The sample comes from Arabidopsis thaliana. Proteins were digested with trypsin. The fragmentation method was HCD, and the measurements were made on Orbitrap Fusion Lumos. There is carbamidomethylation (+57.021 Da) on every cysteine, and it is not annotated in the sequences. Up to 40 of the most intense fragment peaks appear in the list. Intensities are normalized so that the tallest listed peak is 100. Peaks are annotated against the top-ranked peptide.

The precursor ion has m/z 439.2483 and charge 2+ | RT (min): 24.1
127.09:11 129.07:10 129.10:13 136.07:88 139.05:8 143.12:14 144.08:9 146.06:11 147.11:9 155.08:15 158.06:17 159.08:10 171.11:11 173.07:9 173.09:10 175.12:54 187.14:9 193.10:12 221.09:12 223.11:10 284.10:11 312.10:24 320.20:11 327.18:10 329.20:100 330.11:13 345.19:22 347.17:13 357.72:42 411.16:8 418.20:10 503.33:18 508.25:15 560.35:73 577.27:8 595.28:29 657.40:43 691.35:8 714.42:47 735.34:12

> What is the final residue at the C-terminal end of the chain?
The residue is arginine (R).

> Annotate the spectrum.
ion	m/z
y1 +R	175.12
y4 +SLK	503.33
y5 +G	560.35
y6 +P	657.40
y6^2	329.20
y7 +G	714.42
y7^2	357.72
b2 +YG	221.09
y6-H2O^2	320.20
a2	193.10
internal-GP-CO	127.09
internal-GP	155.08
imm. Y	136.07

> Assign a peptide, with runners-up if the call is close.
YGPGSLKR
Match confidence: 0.99

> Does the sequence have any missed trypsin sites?
The sequence shows 1: after K7.

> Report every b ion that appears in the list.
b2.

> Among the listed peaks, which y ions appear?
y1, y4, y5, y6 and y7.